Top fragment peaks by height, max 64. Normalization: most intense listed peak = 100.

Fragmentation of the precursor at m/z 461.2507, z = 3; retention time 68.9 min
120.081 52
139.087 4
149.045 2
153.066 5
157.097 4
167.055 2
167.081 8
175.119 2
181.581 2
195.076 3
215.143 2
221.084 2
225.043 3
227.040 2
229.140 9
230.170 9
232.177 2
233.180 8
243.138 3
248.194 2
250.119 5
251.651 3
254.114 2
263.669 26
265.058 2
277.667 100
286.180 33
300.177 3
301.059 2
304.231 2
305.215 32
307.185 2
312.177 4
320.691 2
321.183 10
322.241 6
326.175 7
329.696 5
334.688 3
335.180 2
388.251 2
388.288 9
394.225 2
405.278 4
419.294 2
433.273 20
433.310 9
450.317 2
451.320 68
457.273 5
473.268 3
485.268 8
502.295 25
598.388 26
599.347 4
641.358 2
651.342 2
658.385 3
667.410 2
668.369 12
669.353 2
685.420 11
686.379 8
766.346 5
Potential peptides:
1) (tmtpro)-AGMSS(ph)LK(tmtpro) [moderate]
2) (tmtpro)-AGMS(ph)SLK(tmtpro) [very weak]
Measured neutral mass: 1380.730 Da
Fragment assignments for the leading candidate: 305.215 [whole tag]; 405.278 [a2]; 433.273 [b2]; 433.310 [y1-H2O]; 451.320 [y1]; 651.342 [b4]

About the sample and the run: Species of origin: Homo sapiens. The sample: material: cortical organoids. Protease used: trypsin. Mass spectrometer Orbitrap Fusion Lumos, fragmentation HCD.